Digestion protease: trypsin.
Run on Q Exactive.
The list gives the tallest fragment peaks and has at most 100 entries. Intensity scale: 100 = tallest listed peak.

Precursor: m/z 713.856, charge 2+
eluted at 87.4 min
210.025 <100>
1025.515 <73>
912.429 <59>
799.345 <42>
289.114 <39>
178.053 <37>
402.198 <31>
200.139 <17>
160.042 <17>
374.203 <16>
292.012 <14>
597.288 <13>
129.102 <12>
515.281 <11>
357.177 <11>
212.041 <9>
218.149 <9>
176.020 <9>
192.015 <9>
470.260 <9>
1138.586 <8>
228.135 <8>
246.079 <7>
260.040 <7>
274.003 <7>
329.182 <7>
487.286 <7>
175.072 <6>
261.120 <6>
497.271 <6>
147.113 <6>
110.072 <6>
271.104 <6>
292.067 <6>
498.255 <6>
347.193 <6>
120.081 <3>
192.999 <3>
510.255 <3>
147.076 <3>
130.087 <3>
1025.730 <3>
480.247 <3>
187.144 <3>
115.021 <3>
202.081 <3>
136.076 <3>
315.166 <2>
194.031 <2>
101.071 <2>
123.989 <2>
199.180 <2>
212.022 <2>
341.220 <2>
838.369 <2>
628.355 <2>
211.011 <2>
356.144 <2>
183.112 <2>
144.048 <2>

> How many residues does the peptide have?
Residues: 13.

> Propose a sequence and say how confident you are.
* SSNILLSDSYEAK, 99%

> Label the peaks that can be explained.
- 1025.52: y9
- 912.43: y8
- 799.35: y7
- 289.11: b3
- 402.20: b4
- 200.14: y2-H2O
- 374.20: a4
- 597.29: y5
- 129.10: y1-H2O
- 515.28: b5
- 218.15: y2
- 228.14: NI internal
- 329.18: y3-H2O
- 487.29: a5
- 175.07: b2
- 261.12: a3
- 497.27: b5-H2O
- 147.11: y1
- 271.10: b3-H2O
- 498.26: b5-NH3
- 347.19: y3
- 510.26: y4
- 147.08: a2
- 130.09: y1-NH3
- 202.08: SN internal
- 136.08: immonium Y
- 315.17: SNI internal
- 341.22: NIL internal

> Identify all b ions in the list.
b2, b3, b4 and b5.

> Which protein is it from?
Probable inactive receptor kinase At3g02880 (At3g02880, Q9M8T0), residues 473 to 485.

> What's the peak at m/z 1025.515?
The peak at m/z 1025.515 is the ion y9, which here means the last 9 residues (LLSDSYEAK), charge 1+.

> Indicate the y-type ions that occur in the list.
y1, y2, y3, y4, y5, y7, y8 and y9.